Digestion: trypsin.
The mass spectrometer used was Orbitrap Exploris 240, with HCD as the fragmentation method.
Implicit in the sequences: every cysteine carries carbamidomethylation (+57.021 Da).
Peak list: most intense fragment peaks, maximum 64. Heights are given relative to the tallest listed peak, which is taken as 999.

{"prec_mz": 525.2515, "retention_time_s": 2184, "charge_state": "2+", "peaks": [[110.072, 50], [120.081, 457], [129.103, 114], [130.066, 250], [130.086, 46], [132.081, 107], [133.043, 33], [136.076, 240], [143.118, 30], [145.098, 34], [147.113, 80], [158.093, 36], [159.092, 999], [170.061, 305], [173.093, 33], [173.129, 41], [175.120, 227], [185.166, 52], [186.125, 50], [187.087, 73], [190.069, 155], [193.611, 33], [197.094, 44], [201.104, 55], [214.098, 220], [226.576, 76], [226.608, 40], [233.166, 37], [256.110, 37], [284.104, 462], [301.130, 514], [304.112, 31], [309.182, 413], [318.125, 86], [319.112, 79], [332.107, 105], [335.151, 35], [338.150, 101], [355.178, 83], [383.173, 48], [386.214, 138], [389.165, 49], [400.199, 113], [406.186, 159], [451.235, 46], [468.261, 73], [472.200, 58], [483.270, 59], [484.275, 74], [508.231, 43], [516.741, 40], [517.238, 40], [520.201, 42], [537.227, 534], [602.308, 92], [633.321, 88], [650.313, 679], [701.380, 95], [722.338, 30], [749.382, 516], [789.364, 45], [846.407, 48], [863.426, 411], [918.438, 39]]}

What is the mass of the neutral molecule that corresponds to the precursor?
The calculation (m/z − 1.00728) × 2 returns 1048.488 Da.

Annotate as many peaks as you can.
159.092 immonium W
650.313 y5
537.227 y4
749.382 y6
301.130 b2
284.104 b2-NH3
863.426 y7
175.120 y1
406.186 y3
400.199 b3
318.125 y2-NH3
389.165 y3-NH3
383.173 b3-NH3
520.201 y4-NH3
517.238 precursor-NH3 2+ isotope
516.741 precursor-NH3 2+
158.093 y1-NH3
335.151 y2
133.043 immonium C(cam)

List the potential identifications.
1. WNVIMACR, fairly confident

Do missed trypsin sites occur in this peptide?
Missed cleavages: none.

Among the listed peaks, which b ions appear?
b2 and b3.